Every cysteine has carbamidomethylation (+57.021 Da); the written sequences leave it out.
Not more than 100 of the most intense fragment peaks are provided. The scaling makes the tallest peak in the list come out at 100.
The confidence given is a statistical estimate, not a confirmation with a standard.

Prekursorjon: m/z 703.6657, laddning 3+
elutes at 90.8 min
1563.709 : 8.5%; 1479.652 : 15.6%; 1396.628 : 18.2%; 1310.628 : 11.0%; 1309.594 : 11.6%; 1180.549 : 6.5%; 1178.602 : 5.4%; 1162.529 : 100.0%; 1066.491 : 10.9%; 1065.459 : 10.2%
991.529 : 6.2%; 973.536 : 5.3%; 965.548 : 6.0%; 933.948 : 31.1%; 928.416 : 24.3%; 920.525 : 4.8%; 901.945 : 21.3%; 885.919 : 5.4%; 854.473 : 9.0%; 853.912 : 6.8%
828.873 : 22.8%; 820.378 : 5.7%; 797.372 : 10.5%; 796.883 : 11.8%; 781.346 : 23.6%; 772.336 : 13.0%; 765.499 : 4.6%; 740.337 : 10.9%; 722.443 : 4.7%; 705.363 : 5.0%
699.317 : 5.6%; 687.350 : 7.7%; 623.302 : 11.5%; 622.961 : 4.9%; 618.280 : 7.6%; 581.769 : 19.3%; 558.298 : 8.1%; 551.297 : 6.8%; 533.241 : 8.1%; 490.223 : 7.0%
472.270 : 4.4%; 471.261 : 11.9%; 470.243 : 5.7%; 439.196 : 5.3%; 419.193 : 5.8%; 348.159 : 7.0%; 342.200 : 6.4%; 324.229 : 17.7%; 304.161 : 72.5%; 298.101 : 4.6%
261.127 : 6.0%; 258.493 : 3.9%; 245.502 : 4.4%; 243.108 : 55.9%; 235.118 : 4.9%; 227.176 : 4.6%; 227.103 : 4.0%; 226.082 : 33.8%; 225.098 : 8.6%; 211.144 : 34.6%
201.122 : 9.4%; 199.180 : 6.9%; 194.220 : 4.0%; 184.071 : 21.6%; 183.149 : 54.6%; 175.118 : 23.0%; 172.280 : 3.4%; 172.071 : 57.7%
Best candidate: NGAPIIM(ox)SFPHFYQADER
Estimated confidence: 0.99
Modifications: oxidation on M7
Calculated mass: 2107.9786 Da
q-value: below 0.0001
Measured neutral mass: 2107.975 Da
Residues the ladder does not order: N1-G2, P4-I5
Ion assignments:
175.12 → y(1)
304.16 → y(2)
419.19 → y(3)
490.22 → y(4)
618.28 → y(5)
781.35 → y(6)
928.42 → y(7)
1065.46 → y(8)
533.24 → y(8)^2+
1162.53 → y(9)
581.77 → y(9)^2+
1309.59 → y(10)
1396.63 → y(11)
772.34 → y(12)^2+
828.87 → y(13)^2+
933.95 → y(15)^2+
622.96 → y(15)^3+
172.07 → b(2)
243.11 → b(3)
740.34 → y(12)-CH4SO^2+
796.88 → y(13)-CH4SO^2+
901.95 → y(15)-CH4SO^2+
225.10 → b(3)-H2O
226.08 → b(3)-NH3
1310.63 → b(12)-H2O
183.15 → PI-CO internal
199.18 → II-CO internal
211.14 → PI internal
227.18 → II internal
235.12 → PH internal
261.13 → IM(ox) internal
324.23 → PII internal
348.16 → IM(ox)S internal
439.20 → FYQ internal
471.26 → PIIM(ox) internal
558.30 → PIIM(ox)S internal
705.36 → PIIM(ox)SF internal

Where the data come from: Species sampled: Homo sapiens. The sample: material: retinal pigment epithelium, organelle-enriched fraction; clinical group: no AMD (Minnesota Grading System stage 1). Proteolysis: trypsin. Instrument: Orbitrap Fusion Lumos.